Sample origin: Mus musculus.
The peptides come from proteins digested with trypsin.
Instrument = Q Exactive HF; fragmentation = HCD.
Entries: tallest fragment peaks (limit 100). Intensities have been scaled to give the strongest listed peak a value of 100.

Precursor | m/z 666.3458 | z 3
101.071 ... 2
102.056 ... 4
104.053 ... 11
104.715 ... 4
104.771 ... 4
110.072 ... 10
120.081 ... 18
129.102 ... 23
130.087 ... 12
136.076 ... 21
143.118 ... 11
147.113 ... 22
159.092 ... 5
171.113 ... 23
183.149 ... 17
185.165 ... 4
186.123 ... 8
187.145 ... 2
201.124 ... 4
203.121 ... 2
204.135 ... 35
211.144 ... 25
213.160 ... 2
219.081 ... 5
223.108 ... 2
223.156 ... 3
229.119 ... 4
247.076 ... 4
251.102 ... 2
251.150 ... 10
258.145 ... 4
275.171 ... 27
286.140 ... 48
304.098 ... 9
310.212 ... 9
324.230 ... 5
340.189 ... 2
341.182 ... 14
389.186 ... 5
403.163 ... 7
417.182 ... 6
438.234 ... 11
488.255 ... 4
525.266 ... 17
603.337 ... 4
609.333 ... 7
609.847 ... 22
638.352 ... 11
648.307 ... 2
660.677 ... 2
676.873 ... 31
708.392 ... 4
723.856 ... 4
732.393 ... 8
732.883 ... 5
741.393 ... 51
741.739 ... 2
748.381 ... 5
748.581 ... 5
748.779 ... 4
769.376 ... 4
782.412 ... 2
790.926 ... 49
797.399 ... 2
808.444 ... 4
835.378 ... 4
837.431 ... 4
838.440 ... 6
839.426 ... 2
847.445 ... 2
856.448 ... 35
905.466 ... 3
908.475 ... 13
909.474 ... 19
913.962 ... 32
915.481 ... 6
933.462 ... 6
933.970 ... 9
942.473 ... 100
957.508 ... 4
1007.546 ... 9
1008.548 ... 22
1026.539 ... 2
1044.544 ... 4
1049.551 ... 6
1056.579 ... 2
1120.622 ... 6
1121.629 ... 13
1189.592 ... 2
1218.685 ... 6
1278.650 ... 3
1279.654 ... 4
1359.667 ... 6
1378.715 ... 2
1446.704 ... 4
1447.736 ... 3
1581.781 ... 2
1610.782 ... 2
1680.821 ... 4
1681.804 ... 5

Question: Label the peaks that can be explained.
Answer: y1 +K at 147.11; y2 +G at 204.14; y3 +A at 275.17; y4 +Y at 438.23; y5 +S at 525.27; y6 +L at 638.35; y12++ at 603.34; y13++ +F at 676.87; y14++ +E at 741.39; y15++ +V at 790.93; y16++ +M at 856.45; y17++ +D at 913.96; y18++ +G at 942.47; b2 +IG at 171.11; b3 +D at 286.14; b4 +M at 417.18; b13 at 1359.67; y1-H2O at 129.10; y1-NH3 at 130.09; y2-H2O at 186.12; y10-NH3++ at 488.26; y14-H2O++ at 732.39; y14-NH3++ at 732.88; y15-NH3++ at 782.41; y16-H2O++ at 847.45; y18-H2O++ at 933.46; a2 at 143.12; a3 at 258.15; a4 at 389.19; precursor-NH3+++ at 660.68; internal-LS at 201.12; internal-DM-CO at 219.08; internal-SY-CO at 223.11; internal-VE at 229.12; internal-DM at 247.08; internal-SY at 251.10; internal-GDM at 304.10; internal-GDMV at 403.16; immonium E at 102.06; immonium M at 104.05; immonium F at 120.08; immonium Y at 136.08; y18-H2O++ M+1 at 933.97

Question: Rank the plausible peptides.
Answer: IGDMVEFRGPSGLLSYAGK
Conf.: 99%
Runners-up: -
Apparently also in the isolation window: IPLVAEVYGIEK/2 at m/z 665.89, with b2 at 211.14; b3 at 324.23; y6 at 708.39; y7 at 837.43; y8 at 908.48; y9 at 1007.55; y10 at 1120.62